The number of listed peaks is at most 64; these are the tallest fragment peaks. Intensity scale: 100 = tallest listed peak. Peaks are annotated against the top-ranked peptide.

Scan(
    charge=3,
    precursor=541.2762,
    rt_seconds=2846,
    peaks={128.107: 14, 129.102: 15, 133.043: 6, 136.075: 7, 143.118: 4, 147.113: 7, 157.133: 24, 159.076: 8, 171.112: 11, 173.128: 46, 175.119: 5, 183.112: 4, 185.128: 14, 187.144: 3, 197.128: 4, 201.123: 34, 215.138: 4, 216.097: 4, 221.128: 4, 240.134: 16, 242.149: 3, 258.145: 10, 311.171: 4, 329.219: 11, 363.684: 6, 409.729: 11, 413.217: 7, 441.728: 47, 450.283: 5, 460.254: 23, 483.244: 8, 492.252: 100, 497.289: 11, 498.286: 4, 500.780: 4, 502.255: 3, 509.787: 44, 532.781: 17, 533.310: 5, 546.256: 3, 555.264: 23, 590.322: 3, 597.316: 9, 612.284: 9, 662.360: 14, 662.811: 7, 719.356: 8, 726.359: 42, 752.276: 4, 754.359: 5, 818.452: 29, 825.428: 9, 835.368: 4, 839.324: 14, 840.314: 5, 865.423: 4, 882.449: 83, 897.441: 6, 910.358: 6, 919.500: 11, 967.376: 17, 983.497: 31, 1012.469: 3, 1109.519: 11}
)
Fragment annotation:
147.113: y1 +K
590.322: y5
897.441: y8 +GSY
1012.469: y9 +D
1109.519: y10 +P
555.264: y10²⁺
612.284: y11²⁺ +N
662.811: y12²⁺ +T
719.356: y13²⁺ +L
185.128: b2 +AL
129.102: y1-H2O
201.123: y2-NH3
546.256: y10-H2O²⁺
157.133: a2
136.075: imm. Y
Candidate: ALLTNPDGSYTDRAK
How sure: very high, 99%
Other possibilities: none close
Mods: none | Molecular formula: C69H112N20O25 | Matched intensity: 19% | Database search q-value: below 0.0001 | Stretches of unproven order: A1-L2, G8-Y10, T11-A14

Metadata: Digestion was done with trypsin. Which instrument and fragmentation? Orbitrap Exploris 480 and HCD.